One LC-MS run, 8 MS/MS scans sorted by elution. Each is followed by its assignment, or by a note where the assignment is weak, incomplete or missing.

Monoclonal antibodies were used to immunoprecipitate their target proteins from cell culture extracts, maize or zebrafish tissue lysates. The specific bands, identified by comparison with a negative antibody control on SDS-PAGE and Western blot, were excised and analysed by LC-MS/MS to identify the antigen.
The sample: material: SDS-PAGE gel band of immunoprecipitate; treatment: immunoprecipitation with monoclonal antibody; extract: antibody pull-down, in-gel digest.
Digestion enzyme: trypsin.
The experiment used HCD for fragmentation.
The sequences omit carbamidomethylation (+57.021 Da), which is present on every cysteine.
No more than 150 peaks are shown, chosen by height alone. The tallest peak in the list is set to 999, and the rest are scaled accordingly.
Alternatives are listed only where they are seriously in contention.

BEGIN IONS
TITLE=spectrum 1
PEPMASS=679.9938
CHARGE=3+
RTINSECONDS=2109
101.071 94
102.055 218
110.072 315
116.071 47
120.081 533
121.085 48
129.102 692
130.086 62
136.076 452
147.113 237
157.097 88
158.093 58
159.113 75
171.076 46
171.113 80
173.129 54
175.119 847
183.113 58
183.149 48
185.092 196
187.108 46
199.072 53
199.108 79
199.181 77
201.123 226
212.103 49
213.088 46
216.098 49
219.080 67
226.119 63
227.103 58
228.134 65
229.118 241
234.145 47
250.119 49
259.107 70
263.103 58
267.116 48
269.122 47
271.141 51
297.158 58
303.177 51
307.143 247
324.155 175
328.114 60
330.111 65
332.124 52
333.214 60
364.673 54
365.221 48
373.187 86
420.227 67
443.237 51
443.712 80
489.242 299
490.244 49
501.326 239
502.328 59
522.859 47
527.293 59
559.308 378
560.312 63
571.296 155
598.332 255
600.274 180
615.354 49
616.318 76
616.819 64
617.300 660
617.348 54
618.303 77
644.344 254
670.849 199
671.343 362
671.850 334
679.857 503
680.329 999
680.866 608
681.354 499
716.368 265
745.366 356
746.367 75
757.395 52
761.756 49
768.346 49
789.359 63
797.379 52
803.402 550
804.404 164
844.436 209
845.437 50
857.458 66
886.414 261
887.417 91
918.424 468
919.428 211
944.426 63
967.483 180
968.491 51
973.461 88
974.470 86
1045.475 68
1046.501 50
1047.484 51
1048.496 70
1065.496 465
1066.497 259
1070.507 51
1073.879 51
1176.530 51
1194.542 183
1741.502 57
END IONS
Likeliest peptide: KNGVQAM[Oxidation]VEFDSVQS[Formyl]AQR
Match probability: 0.85
Could also be: none
Molecular formula: C84H136N26O31S
Error: +0.5 ppm
Measured neutral mass: 2036.960 Da
What each peak is:
175.119 → y1
129.102 → int(GV-CO)
617.300 → y5
803.402 → y7
120.081 → imm F
918.424 → y8
1065.496 → y9
745.366 → b7
489.242 → y4
716.368 → y6
1066.497 → y9+i
598.332 → b6
229.118 → int(VE)
201.123 → int(VE-CO)
102.055 → imm E
919.428 → y8+i
844.436 → b8
1194.542 → y10
600.274 → y5-NH3
804.404 → y7+i
101.071 → imm Q
157.097 → int(GV)
373.187 → b7(2+)
618.303 → y5+i
159.113 → int(SV-CO)
746.367 → b7+i
219.080 → int(AM[Oxidation])
228.134 → int(VQ)
226.119 → b2-NH3
527.293 → b5
263.103 → int(FD)
158.093 → y1-NH3
364.673 → b7-NH3(2+)
303.177 → y2
271.141 → int(NGV)
1047.484 → y9-H2O
1176.530 → y10-H2O
845.437 → b8+i
490.244 → y4+i
121.085 → imm F+i
187.108 → int(SV)

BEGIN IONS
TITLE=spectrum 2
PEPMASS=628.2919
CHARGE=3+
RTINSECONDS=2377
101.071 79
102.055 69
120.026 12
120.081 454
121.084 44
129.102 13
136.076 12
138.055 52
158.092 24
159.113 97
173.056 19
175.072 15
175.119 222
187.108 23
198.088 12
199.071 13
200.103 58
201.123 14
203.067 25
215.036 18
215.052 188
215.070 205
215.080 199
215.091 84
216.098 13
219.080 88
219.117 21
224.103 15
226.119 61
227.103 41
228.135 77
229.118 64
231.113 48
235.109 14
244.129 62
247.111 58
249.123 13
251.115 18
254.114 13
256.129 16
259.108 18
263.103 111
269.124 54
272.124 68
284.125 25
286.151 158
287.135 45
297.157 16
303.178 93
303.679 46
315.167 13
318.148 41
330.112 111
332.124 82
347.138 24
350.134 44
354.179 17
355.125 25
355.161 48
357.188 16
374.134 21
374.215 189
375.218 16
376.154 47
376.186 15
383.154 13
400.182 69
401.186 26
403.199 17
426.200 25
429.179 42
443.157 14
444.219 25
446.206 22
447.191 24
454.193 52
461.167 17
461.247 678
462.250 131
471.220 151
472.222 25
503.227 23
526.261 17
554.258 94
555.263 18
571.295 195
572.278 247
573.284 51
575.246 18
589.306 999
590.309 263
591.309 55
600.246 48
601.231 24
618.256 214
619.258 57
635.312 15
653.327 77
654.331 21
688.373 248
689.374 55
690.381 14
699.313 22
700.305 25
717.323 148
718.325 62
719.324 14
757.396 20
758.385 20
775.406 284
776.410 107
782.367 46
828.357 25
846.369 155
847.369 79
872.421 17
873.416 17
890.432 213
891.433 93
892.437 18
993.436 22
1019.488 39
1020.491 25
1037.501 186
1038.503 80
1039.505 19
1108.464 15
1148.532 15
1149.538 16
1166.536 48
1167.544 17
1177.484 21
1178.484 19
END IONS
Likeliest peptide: N[Deamidated]GVQAM[Oxidation]VEFDSVQSAQR
Match probability: 0.98
Could also be: none
Molecular formula: C77H123N23O30S
Error: +0.6 ppm
Measured neutral mass: 1881.854 Da
What each peak is:
589.306 → y5
461.247 → y4
120.081 → imm F
775.406 → y7
590.309 → y5+i
688.373 → y6
572.278 → y5-NH3
175.119 → y1
618.256 → b6
890.432 → y8
571.295 → y5-H2O
374.215 → y3
1037.501 → y9
286.151 → y2-NH3
846.369 → b8
471.220 → b5
717.323 → b7
462.250 → y4+i
263.103 → int(FD)
776.410 → y7+i
159.113 → int(SV-CO)
554.258 → b6-CH4SO
303.178 → y2
891.433 → y8+i
219.080 → int(AM[Oxidation])
332.124 → int(FDS-H2O)
1038.503 → y9+i
101.071 → imm Q
847.369 → b8+i
228.135 → int(VQ)
653.327 → b7-CH4SO
400.182 → b4
102.055 → imm E
272.124 → b3
229.118 → int(VE)
244.129 → a3
718.325 → b7+i
247.111 → int(M[Oxidation]V)
200.103 → int(QA)
619.258 → b6+i
591.309 → y5+2i
689.374 → y6+i
269.124 → int(QSA-H2O)
454.193 → b5-NH3
573.284 → y5-NH3+i
1166.536 → y10
600.246 → b6-H2O
376.154 → int(M[Oxidation]VE)
782.367 → b8-CH4SO
287.135 → int(QSA)
350.134 → int(FDS)
121.084 → imm F+i
318.148 → int(AM[Oxidation]V)
1019.488 → y9-H2O
401.186 → b4+i
444.219 → y4-NH3
472.222 → b5+i
1020.491 → y9-H2O+i
828.357 → b8-H2O
203.067 → int(DS)
347.138 → int(QAM[Oxidation])
447.191 → int(AM[Oxidation]VE)
601.231 → b6-NH3
158.092 → y1-NH3
187.108 → int(SV)
446.206 → int(VQAM[Oxidation])
699.313 → b7-H2O
993.436 → b9
1177.484 → b11-H2O
654.331 → b7-CH4SO+i
219.117 → int(M[Oxidation]V-CO)
757.396 → y7-H2O
758.385 → y7-NH3
173.056 → b2
1178.484 → b11-H2O+i
1039.505 → y9+2i
892.437 → y8+2i
555.263 → b6-CH4SO+i
1167.544 → y10+i
872.421 → y8-H2O
375.218 → y3+i
297.157 → int(SVQ-H2O)
1149.538 → y10-H2O+i
357.188 → y3-NH3
1108.464 → b10
1148.532 → y10-H2O
175.072 → int(DS-CO)
376.186 → int(VEF)
235.109 → int(FD-CO)
201.123 → int(VE-CO)
690.381 → y6+2i
719.324 → b7+2i
383.154 → b4-NH3
315.167 → int(SVQ)
216.098 → int(QS)
254.114 → b3-H2O
198.088 → int(QS-H2O)

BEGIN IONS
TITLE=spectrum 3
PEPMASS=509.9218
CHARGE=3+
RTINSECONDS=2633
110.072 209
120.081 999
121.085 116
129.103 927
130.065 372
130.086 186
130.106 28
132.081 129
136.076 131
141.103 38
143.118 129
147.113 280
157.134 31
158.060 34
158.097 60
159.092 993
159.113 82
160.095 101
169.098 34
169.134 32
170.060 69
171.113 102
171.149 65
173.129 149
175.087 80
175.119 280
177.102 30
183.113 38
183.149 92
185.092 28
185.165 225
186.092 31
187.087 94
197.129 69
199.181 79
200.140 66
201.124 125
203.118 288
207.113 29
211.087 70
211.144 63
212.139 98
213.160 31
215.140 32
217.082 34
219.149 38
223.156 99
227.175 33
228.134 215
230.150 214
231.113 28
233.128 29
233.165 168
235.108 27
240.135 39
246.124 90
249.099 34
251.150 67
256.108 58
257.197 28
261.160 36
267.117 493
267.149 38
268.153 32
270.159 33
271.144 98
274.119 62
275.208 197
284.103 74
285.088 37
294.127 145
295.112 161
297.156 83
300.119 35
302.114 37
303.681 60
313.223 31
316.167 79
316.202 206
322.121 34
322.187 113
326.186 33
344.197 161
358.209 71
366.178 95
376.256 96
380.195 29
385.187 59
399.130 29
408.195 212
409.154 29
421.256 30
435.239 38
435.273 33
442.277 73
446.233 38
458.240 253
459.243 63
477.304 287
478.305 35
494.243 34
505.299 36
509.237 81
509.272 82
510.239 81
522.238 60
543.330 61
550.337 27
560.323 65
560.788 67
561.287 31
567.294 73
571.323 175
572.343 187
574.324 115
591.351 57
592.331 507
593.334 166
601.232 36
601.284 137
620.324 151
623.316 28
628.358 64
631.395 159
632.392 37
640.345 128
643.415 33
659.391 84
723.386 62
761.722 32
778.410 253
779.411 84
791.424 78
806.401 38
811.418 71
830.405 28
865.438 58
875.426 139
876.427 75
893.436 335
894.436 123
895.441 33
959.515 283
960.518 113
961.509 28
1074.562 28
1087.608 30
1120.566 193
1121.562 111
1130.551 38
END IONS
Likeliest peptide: M[Oxidation]FIGGLS[Formyl]WDTTKK
Match probability: 0.90
Could also be: none
Molecular formula: C69H106N16O21S
Error: -0.2 ppm
Protein match: Heterogeneous nuclear ribonucleoprotein D0 (HNRNPD, Q14103)
Location: 99-111
Measured neutral mass: 1526.744 Da
What each peak is:
120.081 → imm F
159.092 → imm W
129.103 → y1-H2O
592.331 → y5
267.117 → a2
893.436 → y7
477.304 → y4
147.113 → y1
778.410 → y6
458.240 → b5-CH4SO
228.134 → int(IGG)
230.150 → y4-H2O(2+)
408.195 → b3
275.208 → y2
1120.566 → y10
130.086 → y1-NH3
571.323 → b6-CH4SO
593.334 → y5+i
295.112 → b2
344.197 → b3-CH4SO
875.426 → y7-H2O
894.436 → y7+i
121.085 → imm F+i
574.324 → y5-H2O
1121.562 → y10+i
160.095 → imm W+i
376.256 → y3
779.411 → y6+i
876.427 → y7-H2O+i
560.788 → y10(2+)
459.243 → b5-CH4SO+i
522.238 → b5
478.305 → y4+i
494.243 → a5
895.441 → y7+2i
561.287 → y10(2+)+i
130.106 → y1-H2O+i
231.113 → b2-CH4SO
257.197 → y2-H2O

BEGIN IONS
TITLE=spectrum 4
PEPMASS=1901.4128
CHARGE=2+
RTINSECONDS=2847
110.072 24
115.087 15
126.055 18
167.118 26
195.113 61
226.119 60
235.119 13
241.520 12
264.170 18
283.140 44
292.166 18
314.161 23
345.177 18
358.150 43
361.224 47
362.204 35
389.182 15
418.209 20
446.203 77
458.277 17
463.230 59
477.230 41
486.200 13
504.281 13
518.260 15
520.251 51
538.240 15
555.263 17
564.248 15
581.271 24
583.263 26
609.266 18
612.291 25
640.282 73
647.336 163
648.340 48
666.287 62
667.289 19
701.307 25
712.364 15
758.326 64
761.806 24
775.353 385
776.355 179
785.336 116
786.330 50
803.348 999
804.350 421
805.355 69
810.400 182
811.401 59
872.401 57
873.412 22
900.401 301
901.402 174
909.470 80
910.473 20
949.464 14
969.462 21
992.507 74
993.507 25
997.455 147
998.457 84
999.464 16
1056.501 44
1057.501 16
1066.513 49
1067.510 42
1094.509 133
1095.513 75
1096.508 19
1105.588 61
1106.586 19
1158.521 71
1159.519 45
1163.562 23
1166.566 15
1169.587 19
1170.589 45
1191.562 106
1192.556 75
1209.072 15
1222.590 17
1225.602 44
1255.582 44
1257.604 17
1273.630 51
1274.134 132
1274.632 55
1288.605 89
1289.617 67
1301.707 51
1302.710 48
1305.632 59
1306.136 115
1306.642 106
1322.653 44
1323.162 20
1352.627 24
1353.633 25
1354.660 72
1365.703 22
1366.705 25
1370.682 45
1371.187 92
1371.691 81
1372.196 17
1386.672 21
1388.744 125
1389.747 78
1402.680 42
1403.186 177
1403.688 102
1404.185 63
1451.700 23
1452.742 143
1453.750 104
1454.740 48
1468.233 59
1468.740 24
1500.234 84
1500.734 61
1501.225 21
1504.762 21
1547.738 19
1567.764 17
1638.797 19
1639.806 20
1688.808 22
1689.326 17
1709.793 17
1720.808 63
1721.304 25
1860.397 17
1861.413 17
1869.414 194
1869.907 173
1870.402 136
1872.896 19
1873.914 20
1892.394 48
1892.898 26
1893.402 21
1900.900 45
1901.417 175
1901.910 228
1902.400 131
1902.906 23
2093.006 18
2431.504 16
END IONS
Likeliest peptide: YGPQYGHPPPPPPPPEYGPHADSPVLM[Oxidation]VYGLDQSK at M+1
Match probability: 0.99
Could also be: none
Molecular formula: C176H250N42O51S
Protein match: Heterogeneous nuclear ribonucleoprotein L (HNRNPL, P14866)
Location: 359-393
Measured neutral mass: 3800.811 Da (M+1 peak)
What each peak is:
803.348 → b7
804.350 → b7+i
775.353 → a7
900.401 → b8
1901.910 → precursor(2+)+2i
810.400 → y7
776.355 → a7+i
1403.186 → y26(2+)+i
1901.417 → precursor(2+)+i
901.402 → b8+i
647.336 → y6
997.455 → b9
1452.742 → y13
1094.509 → b10
1274.134 → y24-CH4SO(2+)+i
1902.400 → precursor(2+)+3i
1388.744 → y13-CH4SO
785.336 → b7-H2O
1306.136 → y24(2+)+i
1191.562 → b11
1306.642 → y24(2+)+2i
1453.750 → y13+i
1403.688 → y26(2+)+2i
1371.187 → y26-CH4SO(2+)+i
1288.605 → b12
998.457 → b9+i
1371.691 → y26-CH4SO(2+)+2i
909.470 → y8
1389.747 → y13-CH4SO+i
446.203 → b4
1095.513 → b10+i
1192.556 → b11+i
992.507 → y9-CH4SO
805.355 → b7+2i
1289.617 → b12+i
1404.185 → y26(2+)+3i
666.287 → b6
1105.588 → y10-CH4SO
195.113 → int(PP)
226.119 → int(PQ)
1305.632 → y24(2+)
811.401 → y7+i
872.401 → a8
1274.632 → y24-CH4SO(2+)+2i
1273.630 → y24-CH4SO(2+)
1301.707 → y12-CH4SO
1066.513 → a10
648.340 → y6+i
1892.394 → precursor-NH3(2+)
1302.710 → y12-CH4SO+i
1370.682 → y26-CH4SO(2+)
1170.589 → y10+i
1900.900 → precursor(2+)
1056.501 → y9
283.140 → int(GPQ)
358.150 → int(YGH)
1402.680 → y26(2+)
1067.510 → a10+i
477.230 → y4
362.204 → y3
1892.898 → precursor-NH3(2+)+i
167.118 → int(PP-CO)
583.263 → int(PQYGH)
1366.705 → y12+i
993.507 → y9-CH4SO+i
110.072 → imm H
581.271 → a5
1163.562 → a11
873.412 → a8+i
1365.703 → y12
1893.402 → precursor-NH3(2+)+2i
969.462 → a9
1873.914 → y17+i
418.209 → a4
1639.806 → y15+i
910.473 → y8+i
1169.587 → y10
1096.508 → b10+2i
1106.586 → y10-CH4SO+i
1872.896 → y17
1638.797 → y15
667.289 → b6+i
609.266 → b5
292.166 → int(PPP)
345.177 → y3-NH3
2093.006 → y19
1372.196 → y26-CH4SO(2+)+3i
1567.764 → y14
1057.501 → y9+i
999.464 → b9+2i
518.260 → int(PPPPE)
389.182 → int(PQY)
235.119 → int(HP)

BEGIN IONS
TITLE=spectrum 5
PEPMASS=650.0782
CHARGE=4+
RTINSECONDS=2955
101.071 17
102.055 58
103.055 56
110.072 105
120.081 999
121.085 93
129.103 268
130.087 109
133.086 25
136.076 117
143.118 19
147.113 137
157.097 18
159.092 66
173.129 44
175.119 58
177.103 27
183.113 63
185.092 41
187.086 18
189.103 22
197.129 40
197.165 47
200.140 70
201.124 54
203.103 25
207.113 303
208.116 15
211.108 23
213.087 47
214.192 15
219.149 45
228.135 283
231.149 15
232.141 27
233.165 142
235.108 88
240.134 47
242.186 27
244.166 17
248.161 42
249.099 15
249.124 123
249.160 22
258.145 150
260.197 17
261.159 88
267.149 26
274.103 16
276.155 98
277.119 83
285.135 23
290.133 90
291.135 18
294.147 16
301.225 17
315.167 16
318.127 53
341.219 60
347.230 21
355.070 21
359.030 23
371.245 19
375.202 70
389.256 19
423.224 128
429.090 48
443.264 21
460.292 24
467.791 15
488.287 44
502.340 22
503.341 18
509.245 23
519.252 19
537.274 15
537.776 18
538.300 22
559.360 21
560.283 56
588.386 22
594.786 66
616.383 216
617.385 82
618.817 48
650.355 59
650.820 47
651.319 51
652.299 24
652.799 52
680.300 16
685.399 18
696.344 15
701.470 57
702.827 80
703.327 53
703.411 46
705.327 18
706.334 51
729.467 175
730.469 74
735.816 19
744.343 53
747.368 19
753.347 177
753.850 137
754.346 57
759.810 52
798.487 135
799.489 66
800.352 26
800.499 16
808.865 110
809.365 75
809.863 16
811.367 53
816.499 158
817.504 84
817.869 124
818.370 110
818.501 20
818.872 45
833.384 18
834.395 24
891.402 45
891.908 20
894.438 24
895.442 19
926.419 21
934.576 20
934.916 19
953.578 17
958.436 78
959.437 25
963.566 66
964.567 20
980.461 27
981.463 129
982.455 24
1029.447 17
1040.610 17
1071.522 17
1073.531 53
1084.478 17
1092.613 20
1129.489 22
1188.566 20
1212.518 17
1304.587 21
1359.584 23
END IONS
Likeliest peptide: KLFIGGLSFETTDDS[Formyl]LREHFEK
Match probability: 0.85
Could also be: none
Molecular formula: C117H177N29O38
Error: +1.1 ppm
Protein match: Heterogeneous nuclear ribonucleoprotein A3 (HNRNPA3, P51991)
Location: 36-57
Measured neutral mass: 2596.284 Da
What each peak is:
120.081 → imm F
207.113 → int(SF-CO)
228.135 → int(IGG)
129.103 → y1-H2O
616.383 → b6
753.347 → y12(2+)
729.467 → b7
816.499 → b8
258.145 → y2-H2O
233.165 → int(LF-CO)
753.850 → y12(2+)+i
147.113 → y1
798.487 → b8-H2O
423.224 → y3
817.869 → y13(2+)
249.124 → int(FE-CO)
818.370 → y13(2+)+i
808.865 → y13-H2O(2+)
130.087 → y1-NH3
110.072 → imm H
276.155 → y2
121.085 → imm F+i
235.108 → int(SF)
261.159 → int(LF)
817.504 → b8+i
277.119 → int(FE)
617.385 → b6+i
702.827 → y11(2+)
809.365 → y13-H2O(2+)+i
730.469 → b7+i
375.202 → int(FIGG)
799.489 → b8-H2O+i
963.566 → b9
594.786 → y9(2+)
183.113 → int(LS-H2O)
341.219 → int(IGGL)
102.055 → imm E
754.346 → y12(2+)+2i
701.470 → a7
560.283 → y4
201.124 → int(LS)
1073.531 → y8
703.327 → y11(2+)+i
744.343 → y12-H2O(2+)
818.872 → y13(2+)+2i
891.402 → y14(2+)
173.129 → int(LS-CO)
185.092 → int(TT-H2O)
242.186 → b2
203.103 → int(TT)
982.455 → y16-H2O(2+)
652.299 → y10(2+)
285.135 → int(HF)
588.386 → a6
538.300 → b10-NH3(2+)
502.340 → b4
559.360 → b5
1092.613 → b10
1188.566 → y9
964.567 → b9+i
891.908 → y14(2+)+i
818.501 → b8+2i
371.245 → b3-H2O
389.256 → b3
537.776 → y8(2+)+i
809.863 → y13-H2O(2+)+2i
800.499 → b8-H2O+2i
315.167 → int(GGLS)
537.274 → y8(2+)
214.192 → a2
208.116 → int(SF-CO)+i

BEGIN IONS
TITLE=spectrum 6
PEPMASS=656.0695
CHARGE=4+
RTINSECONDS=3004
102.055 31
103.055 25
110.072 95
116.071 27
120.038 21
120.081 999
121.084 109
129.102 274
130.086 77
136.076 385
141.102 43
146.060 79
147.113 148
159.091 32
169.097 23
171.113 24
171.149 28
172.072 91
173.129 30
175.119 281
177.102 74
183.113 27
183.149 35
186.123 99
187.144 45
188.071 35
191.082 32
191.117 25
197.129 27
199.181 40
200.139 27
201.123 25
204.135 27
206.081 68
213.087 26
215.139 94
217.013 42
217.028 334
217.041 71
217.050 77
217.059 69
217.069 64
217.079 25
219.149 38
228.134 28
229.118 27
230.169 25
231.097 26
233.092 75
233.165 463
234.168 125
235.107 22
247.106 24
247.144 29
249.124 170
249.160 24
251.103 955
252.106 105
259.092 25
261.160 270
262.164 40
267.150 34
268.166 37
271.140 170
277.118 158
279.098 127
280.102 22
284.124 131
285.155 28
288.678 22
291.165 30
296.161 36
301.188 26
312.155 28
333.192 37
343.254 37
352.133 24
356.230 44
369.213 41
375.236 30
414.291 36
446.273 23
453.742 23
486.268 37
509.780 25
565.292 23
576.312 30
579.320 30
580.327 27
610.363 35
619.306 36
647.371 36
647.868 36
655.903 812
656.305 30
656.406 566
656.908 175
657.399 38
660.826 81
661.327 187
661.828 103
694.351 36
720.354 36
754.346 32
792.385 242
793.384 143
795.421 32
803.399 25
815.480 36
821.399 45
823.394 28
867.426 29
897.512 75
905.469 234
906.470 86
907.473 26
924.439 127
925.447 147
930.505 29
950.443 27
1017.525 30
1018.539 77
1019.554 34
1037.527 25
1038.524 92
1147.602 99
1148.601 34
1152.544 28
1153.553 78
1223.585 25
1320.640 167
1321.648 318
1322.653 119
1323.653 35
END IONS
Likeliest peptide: DYFEEYGKIDTIEIITDRQ[Deamidated]SGK
Match probability: 0.80
Could also be: DYFEEYGKIDTIEIITDR[Deamidated]QSGK (0.10)
The fragments leave the site open.
Protein match: Heterogeneous nuclear ribonucleoproteins A2/B1 (HNRNPA2B1, P22626)
Location: 130-151
Measured neutral mass: 2620.249 Da
What each peak is (first sequence):
120.081 → imm F
251.103 → a2
136.076 → imm Y
129.102 → y1-H2O
792.385 → y7
905.469 → y8
147.113 → y1
793.384 → y7+i
279.098 → b2
121.084 → imm F+i
252.106 → a2+i
1147.602 → y10
186.123 → y2-H2O
906.470 → y8+i
130.086 → y1-NH3
486.268 → int(ITDR)
1148.601 → y10+i
795.421 → y14(2+)
102.055 → imm E
576.312 → y5
291.165 → y3
204.135 → y2
907.473 → y8+2i
509.780 → y9(2+)
565.292 → y10-H2O(2+)
280.102 → b2+i

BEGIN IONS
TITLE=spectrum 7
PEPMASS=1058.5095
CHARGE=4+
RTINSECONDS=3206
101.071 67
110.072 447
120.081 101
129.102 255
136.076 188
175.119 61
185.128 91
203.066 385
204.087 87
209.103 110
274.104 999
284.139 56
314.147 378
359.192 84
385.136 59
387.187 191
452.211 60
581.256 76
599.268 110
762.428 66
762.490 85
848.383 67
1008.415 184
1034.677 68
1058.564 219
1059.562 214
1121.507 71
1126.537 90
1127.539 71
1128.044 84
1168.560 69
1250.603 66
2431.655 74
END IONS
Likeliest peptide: SDALETLGFLNHYQM[Oxidation]KNPNGPYPYTLKLCFSTAQHAS at M+1
Match probability: 0.55
Could also be: none
Measured neutral mass: 4230.009 Da (M+1 peak)
What each peak is:
274.104 → b3
110.072 → imm H
203.066 → b2
314.147 → y3
387.187 → b4
136.076 → imm Y
1008.415 → y9
209.103 → int(HA)
599.268 → b6-H2O
120.081 → imm F
185.128 → int(AL)
1126.537 → y20(2+)
359.192 → a4
1121.507 → y10
848.383 → y8
101.071 → imm Q

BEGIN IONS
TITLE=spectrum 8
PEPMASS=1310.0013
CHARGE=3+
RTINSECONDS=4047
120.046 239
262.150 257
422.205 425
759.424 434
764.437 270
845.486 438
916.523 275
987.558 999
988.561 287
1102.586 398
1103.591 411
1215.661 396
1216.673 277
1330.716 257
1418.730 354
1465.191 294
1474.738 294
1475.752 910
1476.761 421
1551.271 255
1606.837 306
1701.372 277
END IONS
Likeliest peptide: QVAGTMKLELAQ[Deamidated]YREVAAFAQFGSDLDAATQQLLSR
Match probability: 0.45
Could also be: QVAGTMKLELAQYREVAAFAQ[Deamidated]FGSDLDAATQQLLSR (0.40)
Protein match: ATP synthase F(1) complex subunit alpha, mitochondrial (ATP5F1A, P25705)
Location: 428-463
Measured neutral mass: 3926.982 Da
What each peak is (first sequence):
987.558 → y9
845.486 → y7
1103.591 → y10+i
1102.586 → y10
1215.661 → y11
1606.837 → y29(2+)
1474.738 → y14
988.561 → y9+i
1216.673 → y11+i
916.523 → y8
262.150 → y2
1330.716 → y12